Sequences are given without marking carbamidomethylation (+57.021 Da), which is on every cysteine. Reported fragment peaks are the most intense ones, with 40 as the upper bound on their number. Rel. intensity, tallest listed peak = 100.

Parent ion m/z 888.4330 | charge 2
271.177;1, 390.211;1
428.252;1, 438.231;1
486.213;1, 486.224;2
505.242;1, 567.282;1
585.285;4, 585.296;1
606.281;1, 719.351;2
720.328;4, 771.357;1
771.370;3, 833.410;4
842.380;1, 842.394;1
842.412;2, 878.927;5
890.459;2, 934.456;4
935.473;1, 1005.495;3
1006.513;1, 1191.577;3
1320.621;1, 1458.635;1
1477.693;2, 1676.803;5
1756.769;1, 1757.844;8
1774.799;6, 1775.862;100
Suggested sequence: VPTSAEWATLNTN[Deamidated]NTR
Certainty: 0.90
Mods: deamidation on N13
Monoisotopic mass: 1774.8486 Da
Precursor error: +1.6 ppm
Intensity explained: 79%
Backbone bonds with an ion: 10 of 15
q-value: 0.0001
Order not shown by the fragments: P2-A5, N14-R16
Interpreted peaks:
390.211,y3
505.242,y4
606.281,y5
720.328,y6
833.410,y7
934.456,y8
1005.495,y9
1191.577,y10
1320.621,y11
1676.803,y15
585.285,b6
771.370,b7
842.412,b8
438.231,b5-H2O
567.282,b6-H2O
1775.862,p
486.224,PTSAE internal

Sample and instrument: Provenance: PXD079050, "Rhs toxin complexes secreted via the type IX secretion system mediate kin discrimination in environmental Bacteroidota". The material is from Chryseobacterium nematophagum. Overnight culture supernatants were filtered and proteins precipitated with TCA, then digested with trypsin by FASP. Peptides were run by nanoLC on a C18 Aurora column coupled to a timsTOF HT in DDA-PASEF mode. Experimental condition: material: culture supernatant (secreted proteins); genotype: wild type; time: overnight culture; extract: TCA precipitation. Digestion protease: trypsin. Data were collected on timsTOF HT.